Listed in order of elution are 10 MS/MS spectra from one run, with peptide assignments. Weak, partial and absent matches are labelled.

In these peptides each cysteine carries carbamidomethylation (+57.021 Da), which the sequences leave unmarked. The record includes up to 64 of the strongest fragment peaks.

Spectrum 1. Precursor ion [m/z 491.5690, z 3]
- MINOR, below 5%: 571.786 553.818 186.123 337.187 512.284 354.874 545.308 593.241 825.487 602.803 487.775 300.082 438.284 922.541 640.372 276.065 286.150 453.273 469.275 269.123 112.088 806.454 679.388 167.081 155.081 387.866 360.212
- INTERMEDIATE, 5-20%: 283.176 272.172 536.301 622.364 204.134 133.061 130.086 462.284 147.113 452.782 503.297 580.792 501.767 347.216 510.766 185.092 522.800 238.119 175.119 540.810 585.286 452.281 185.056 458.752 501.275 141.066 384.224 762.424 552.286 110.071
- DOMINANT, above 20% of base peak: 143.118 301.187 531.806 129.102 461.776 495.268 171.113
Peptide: AVTT[Phospho]PGKKGAT[Phospho]PGK (prob. 95%)
Chemical formula: C57H103N17O24P2 | Intensity explained: 51% | Backbone bonds with an ion: 5 of 13 | Precursor neutral mass: 1471.685 Da
What each peak is:
* 143.118 = a2
* 301.187 = y3
* 129.102 = y1-18
* 461.776 = y10-98(2+)
* 171.113 = b2
* 283.176 = y3-18
* 204.134 = y2
* 130.086 = y1-17
* 147.113 = y1
* 510.766 = y10(2+)
* 384.224 = y4-98
* 552.286 = y11-98(2+)
* 186.123 = y2-18
* 512.284 = y6-98
* 825.487 = y9-98
* 602.803 = y12-98(2+)
* 922.541 = y10-98
* 640.372 = y7-98
* 155.081 = PG internal

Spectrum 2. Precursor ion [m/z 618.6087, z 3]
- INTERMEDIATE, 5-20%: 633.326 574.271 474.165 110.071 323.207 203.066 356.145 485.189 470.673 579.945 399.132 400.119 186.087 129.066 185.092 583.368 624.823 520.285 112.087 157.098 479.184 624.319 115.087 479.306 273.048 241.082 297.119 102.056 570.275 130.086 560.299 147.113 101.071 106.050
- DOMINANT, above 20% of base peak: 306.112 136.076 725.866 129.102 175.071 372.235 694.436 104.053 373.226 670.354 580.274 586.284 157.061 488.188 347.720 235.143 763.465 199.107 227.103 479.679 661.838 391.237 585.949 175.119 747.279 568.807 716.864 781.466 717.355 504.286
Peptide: SKRPPKSPEEEGQMS[Phospho]S (prob. 70%) or SKRPPKSPEEEGQMSS[Phospho] (prob. 30%)
Precursor neutral mass: 1852.804 Da
What each peak is (top candidate):
* 306.112 = y3-98
* 725.866 = b13(2+)
* 175.071 = y2-98
* 372.235 = b3
* 694.436 = b6
* 104.053 = imm. M
* 586.284 = parent-98(3+)+i
* 347.720 = b6(2+)
* 763.465 = b7-18
* 199.107 = b2-17
* 227.103 = PE internal
* 661.838 = b12(2+)
* 391.237 = b7(2+)
* 585.949 = parent-98(3+)
* 568.807 = b10(2+)
* 716.864 = b13-18(2+)
* 781.466 = b7
* 717.355 = b13-17(2+)
* 504.286 = b9(2+)
* 633.326 = b11(2+)
* 323.207 = PPK internal
* 356.145 = PEE internal
* 485.189 = PEEE internal
* 186.087 = GQ internal
* 185.092 = SP internal
* 112.087 = imm. R-17
* 157.098 = SP-28 internal
* 624.319 = b11-18(2+)
* 479.306 = KRPP internal
* 273.048 = y2
* 102.056 = imm. E
* 560.299 = b10-17(2+)
* 101.071 = imm. Q
* 106.050 = y1

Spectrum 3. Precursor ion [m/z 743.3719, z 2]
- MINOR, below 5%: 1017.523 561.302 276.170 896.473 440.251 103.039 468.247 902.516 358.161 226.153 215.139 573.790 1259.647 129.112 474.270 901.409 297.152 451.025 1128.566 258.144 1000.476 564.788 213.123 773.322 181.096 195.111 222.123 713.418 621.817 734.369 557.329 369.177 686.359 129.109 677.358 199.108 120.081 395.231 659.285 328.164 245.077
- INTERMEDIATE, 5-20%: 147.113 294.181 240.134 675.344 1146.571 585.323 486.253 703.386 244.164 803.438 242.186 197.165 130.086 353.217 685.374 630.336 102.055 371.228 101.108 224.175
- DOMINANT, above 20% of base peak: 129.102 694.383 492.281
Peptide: KLEDVKNS[Phospho]PTFK (prob. 99%)
Chemical formula: C63H105N16O23P | Intensity explained: 78% | Backbone bonds with an ion: 10 of 11 | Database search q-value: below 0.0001 | Precursor neutral mass: 1484.729 Da
What each peak is:
* 129.102 = y1-18
* 694.383 = parent-98(2+)
* 492.281 = y4
* 147.113 = y1
* 294.181 = y2
* 675.344 = y6-98
* 1146.571 = y10-98
* 585.323 = b5
* 486.253 = b4
* 803.438 = y7-98
* 242.186 = b2
* 130.086 = y1-17
* 353.217 = b3-18
* 630.336 = y11-98(2+)
* 102.055 = imm. E
* 371.228 = b3
* 101.108 = a1
* 224.175 = b2-18
* 561.302 = y5-98
* 276.170 = y2-18
* 468.247 = b4-18
* 902.516 = y8-98
* 358.161 = LED internal
* 573.790 = y10-98(2+)
* 474.270 = y4-18
* 901.409 = y7
* 1000.476 = y8
* 773.322 = y6
* 181.096 = PT-18 internal
* 713.418 = b6
* 734.369 = parent-18(2+)
* 557.329 = a5
* 199.108 = PT internal
* 120.081 = imm. F
* 395.231 = y3
* 659.285 = y5
* 245.077 = ED internal

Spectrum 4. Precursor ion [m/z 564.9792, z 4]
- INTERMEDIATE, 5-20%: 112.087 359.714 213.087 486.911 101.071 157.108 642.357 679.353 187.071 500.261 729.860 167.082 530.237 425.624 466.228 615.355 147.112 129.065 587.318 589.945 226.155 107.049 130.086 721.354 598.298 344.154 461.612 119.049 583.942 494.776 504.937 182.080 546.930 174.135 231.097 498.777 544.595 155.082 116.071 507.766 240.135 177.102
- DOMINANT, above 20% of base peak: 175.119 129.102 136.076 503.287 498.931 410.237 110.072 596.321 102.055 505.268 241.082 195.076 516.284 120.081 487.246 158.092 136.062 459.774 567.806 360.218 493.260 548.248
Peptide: EEQT[Phospho]DTS[Phospho]DGESVTHHIRR (prob. 35%) or EEQT[Phospho]DT[Phospho]SDGESVTHHIRR (prob. 30%) or EEQTDT[Phospho]S[Phospho]DGESVTHHIRR (prob. 20%)
Precursor neutral mass: 2255.888 Da
What each peak is (top candidate):
* 175.119 = y1
* 503.287 = y8(2+)
* 410.237 = y6(2+)
* 110.072 = imm. H
* 596.321 = y10(2+)
* 102.055 = a1
* 241.082 = b2-18
* 158.092 = y1-17
* 459.774 = y7(2+)
* 567.806 = y9(2+)
* 112.087 = imm. R-17
* 359.714 = y5(2+)
* 101.071 = imm. Q
* 157.108 = y1-18
* 587.318 = y10-18(2+)
* 494.776 = y8-17(2+)
* 231.097 = a2

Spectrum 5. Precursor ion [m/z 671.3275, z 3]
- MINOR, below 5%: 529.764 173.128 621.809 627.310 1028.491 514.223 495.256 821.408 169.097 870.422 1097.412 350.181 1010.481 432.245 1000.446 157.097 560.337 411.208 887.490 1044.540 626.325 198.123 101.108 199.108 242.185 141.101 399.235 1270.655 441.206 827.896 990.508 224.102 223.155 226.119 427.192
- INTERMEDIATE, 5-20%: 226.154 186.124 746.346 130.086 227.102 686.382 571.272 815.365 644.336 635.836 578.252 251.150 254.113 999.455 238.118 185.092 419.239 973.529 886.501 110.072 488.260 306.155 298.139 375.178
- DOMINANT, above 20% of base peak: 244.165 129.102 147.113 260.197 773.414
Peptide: GKGGVTGSPEASISGS[Phospho]KGDLK (prob. 75%) or GKGGVTGSPEASIS[Phospho]GSKGDLK (prob. 25%)
Precursor neutral mass: 2010.961 Da
What each peak is (top candidate):
* 129.102 = y1-18
* 147.113 = y1
* 260.197 = y2
* 773.414 = y8-98
* 186.124 = b2
* 130.086 = y1-17
* 686.382 = y7-98
* 644.336 = b8
* 635.836 = y13-98(2+)
* 973.529 = y10-98
* 886.501 = y9-98
* 298.139 = PEA internal
* 627.310 = b8-17
* 1028.491 = b12
* 169.097 = b2-17
* 870.422 = b10
* 1010.481 = b12-18
* 432.245 = y4
* 560.337 = y5
* 626.325 = b8-18
* 101.108 = imm. K
* 242.185 = y2-18
* 399.235 = b5
* 1270.655 = y13-98
* 226.119 = b3-17
* 427.192 = y8-18(2+)

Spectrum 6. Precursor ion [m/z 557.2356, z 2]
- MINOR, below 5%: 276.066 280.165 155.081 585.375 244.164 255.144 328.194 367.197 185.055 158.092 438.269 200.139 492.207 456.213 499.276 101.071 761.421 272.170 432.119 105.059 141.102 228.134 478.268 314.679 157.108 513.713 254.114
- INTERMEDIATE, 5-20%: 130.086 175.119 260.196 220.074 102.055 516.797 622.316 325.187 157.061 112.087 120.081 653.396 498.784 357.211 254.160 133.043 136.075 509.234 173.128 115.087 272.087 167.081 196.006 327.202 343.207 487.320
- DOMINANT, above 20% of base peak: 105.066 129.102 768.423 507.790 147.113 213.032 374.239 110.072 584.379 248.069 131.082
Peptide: SCDS[Phospho]PLNLK (prob. 99%)
Chemical formula: C42H73N12O19PS | Intensity explained: 41% | Backbone bonds with an ion: 7 of 8 | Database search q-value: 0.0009 | Precursor neutral mass: 1112.457 Da
What each peak is:
* 129.102 = y1-18
* 768.423 = y7-98
* 147.113 = y1
* 374.239 = y3
* 584.379 = y5
* 248.069 = b2
* 130.086 = y1-17
* 260.196 = y2
* 220.074 = a2
* 325.187 = PLN internal
* 653.396 = y6-98
* 357.211 = y3-17
* 133.043 = imm. C(cam)
* 327.202 = y6-98(2+)
* 487.320 = y4
* 244.164 = y4(2+)
* 438.269 = PLNL internal
* 432.119 = b4-98
* 513.713 = y8(2+)

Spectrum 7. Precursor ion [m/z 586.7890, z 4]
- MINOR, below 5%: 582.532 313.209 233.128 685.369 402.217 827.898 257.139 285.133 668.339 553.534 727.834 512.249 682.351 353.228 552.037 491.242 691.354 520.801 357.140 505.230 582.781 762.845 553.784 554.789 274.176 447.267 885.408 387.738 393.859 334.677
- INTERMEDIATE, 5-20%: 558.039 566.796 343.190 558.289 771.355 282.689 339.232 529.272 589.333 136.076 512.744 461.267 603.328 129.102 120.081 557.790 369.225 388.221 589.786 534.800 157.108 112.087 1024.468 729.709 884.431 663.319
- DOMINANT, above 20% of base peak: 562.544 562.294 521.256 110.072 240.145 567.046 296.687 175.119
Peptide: RRPS[Phospho]LLSEFHPGSDRPQER (prob. 99%)
Chemical formula: C96H155N34O33P | Intensity explained: 70% | Backbone bonds with an ion: 10 of 18 | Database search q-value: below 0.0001 | Precursor neutral mass: 2343.127 Da
What each peak is:
* 562.544 = parent-98(4+)+i
* 562.294 = parent-98(4+)
* 521.256 = y9(2+)
* 110.072 = imm. H
* 240.145 = b4-98(2+)
* 296.687 = b5-98(2+)
* 175.119 = y1
* 343.190 = y5(2+)
* 771.355 = y13(2+)
* 529.272 = y4
* 512.744 = y9-17(2+)
* 461.267 = b8-98(2+)
* 603.328 = b10-98(2+)
* 120.081 = imm. F
* 589.786 = y10(2+)
* 534.800 = b9-98(2+)
* 157.108 = b2(2+)
* 112.087 = imm. R-17
* 663.319 = y11(2+)
* 582.532 = parent-17(4+)
* 313.209 = b2
* 685.369 = y5
* 402.217 = b6(2+)
* 827.898 = y14(2+)
* 257.139 = FH-28 internal
* 285.133 = FH internal
* 727.834 = y12(2+)
* 512.249 = y4-17
* 353.228 = b6-98(2+)
* 357.140 = PGSD internal
* 582.781 = parent-17(4+)+i
* 762.845 = y13-17(2+)
* 334.677 = y5-17(2+)

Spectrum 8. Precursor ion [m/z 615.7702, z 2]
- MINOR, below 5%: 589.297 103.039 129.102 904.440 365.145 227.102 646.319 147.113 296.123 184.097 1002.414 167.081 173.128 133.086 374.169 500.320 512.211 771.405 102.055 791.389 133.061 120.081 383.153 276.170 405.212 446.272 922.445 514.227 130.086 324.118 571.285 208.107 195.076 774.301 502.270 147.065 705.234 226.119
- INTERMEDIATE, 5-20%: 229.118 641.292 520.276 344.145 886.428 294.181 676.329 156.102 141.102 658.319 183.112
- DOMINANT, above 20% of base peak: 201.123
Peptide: DIDISS[Phospho]PEFK (prob. 85%) or DIDIS[Phospho]SPEFK (prob. 15%)
Chemical formula: C51H80N11O22P | Intensity explained: 68% | Backbone bonds with an ion: 6 of 9 | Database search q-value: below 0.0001 | Precursor neutral mass: 1229.526 Da
What each peak is (top candidate):
* 201.123 = a2
* 229.118 = b2
* 520.276 = y4
* 344.145 = b3
* 294.181 = y2
* 676.329 = y6-98
* 589.297 = y5-98
* 129.102 = y1-18
* 904.440 = y8-98
* 227.102 = PE internal
* 147.113 = y1
* 1002.414 = y8
* 374.169 = PEF internal
* 102.055 = imm. E
* 120.081 = imm. F
* 276.170 = y2-18
* 405.212 = y3-18
* 130.086 = y1-17
* 774.301 = y6
* 502.270 = y4-18

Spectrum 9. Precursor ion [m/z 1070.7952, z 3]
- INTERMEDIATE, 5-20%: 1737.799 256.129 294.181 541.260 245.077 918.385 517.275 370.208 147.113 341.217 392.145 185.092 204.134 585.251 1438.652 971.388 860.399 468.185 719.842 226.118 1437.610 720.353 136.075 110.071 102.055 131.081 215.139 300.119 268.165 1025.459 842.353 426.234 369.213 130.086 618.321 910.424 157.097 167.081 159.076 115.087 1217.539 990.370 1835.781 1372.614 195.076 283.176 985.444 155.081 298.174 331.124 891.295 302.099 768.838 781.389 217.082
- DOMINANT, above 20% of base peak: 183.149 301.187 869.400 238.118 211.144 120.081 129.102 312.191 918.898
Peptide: ASPITNDGEDEFVPSDGLDKDEYTFS[Phospho]PGK (prob. 99%)
Chemical formula: C136H201N32O56P | Intensity explained: 85% | Backbone bonds with an ion: 9 of 28 | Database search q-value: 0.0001 | Precursor neutral mass: 3209.364 Da
What each peak is:
* 183.149 = PI-28 internal
* 301.187 = y3
* 869.400 = y16-98(2+)
* 238.118 = b3-18
* 211.144 = PI internal
* 120.081 = imm. F
* 129.102 = y1-18
* 312.191 = PIT internal
* 1737.799 = y16-98
* 256.129 = b3
* 294.181 = PIT-18 internal
* 541.260 = PITND internal
* 245.077 = ED internal
* 918.385 = y16(2+)
* 517.275 = y5-98
* 370.208 = y4-98
* 147.113 = y1
* 341.217 = a4
* 392.145 = DEF internal
* 185.092 = SP internal
* 204.134 = y2
* 585.251 = PSDGLD internal
* 468.185 = y4
* 719.842 = y13-98(2+)
* 136.075 = imm. Y
* 102.055 = imm. E
* 131.081 = a2
* 215.139 = IT internal
* 300.119 = PSD internal
* 1025.459 = y9-98
* 426.234 = PITN internal
* 369.213 = b4
* 130.086 = y1-17
* 618.321 = y6-98
* 910.424 = y8-98
* 157.097 = SP-28 internal
* 167.081 = SP-18 internal
* 159.076 = b2
* 1835.781 = y16
* 283.176 = y3-18
* 155.081 = PG internal
* 298.174 = SPI internal
* 331.124 = TND internal
* 302.099 = DGE internal
* 768.838 = y13(2+)
* 781.389 = y7-98
* 217.082 = ED-28 internal

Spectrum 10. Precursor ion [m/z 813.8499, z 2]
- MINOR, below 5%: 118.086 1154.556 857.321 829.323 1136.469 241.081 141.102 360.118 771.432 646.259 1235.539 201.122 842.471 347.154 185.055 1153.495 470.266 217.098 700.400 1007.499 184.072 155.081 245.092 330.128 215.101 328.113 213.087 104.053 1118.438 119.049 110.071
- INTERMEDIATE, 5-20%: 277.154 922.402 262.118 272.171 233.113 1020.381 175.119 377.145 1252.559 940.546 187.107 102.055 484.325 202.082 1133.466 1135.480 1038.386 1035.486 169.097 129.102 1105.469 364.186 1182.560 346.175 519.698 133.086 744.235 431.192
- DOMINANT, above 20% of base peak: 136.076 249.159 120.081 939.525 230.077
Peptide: YLSMSRS[Phospho]DIFNDV (prob. 50%) or YLSMS[Phospho]RSDIFNDV (prob. 45%)
Precursor neutral mass: 1625.685 Da
What each peak is (top candidate):
* 136.076 = imm. Y
* 249.159 = a2
* 120.081 = imm. F
* 230.077 = ND internal
* 277.154 = b2
* 922.402 = b8-98
* 262.118 = FN internal
* 233.113 = y2
* 1020.381 = b8
* 377.145 = FND internal
* 1252.559 = y11-98
* 202.082 = ND-28 internal
* 1133.466 = b9
* 1035.486 = b9-98
* 1105.469 = a9
* 364.186 = b3
* 1182.560 = b10-98
* 346.175 = b3-18
* 118.086 = y1
* 201.122 = LS internal
* 347.154 = y3
* 330.128 = y3-17
* 215.101 = y2-18
* 104.053 = imm. M

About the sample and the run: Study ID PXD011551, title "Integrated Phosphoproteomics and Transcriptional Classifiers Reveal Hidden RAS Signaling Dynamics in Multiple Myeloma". Species sampled: Homo sapiens. Cleaved with trypsin. Which instrument and fragmentation? Q Exactive Plus and HCD.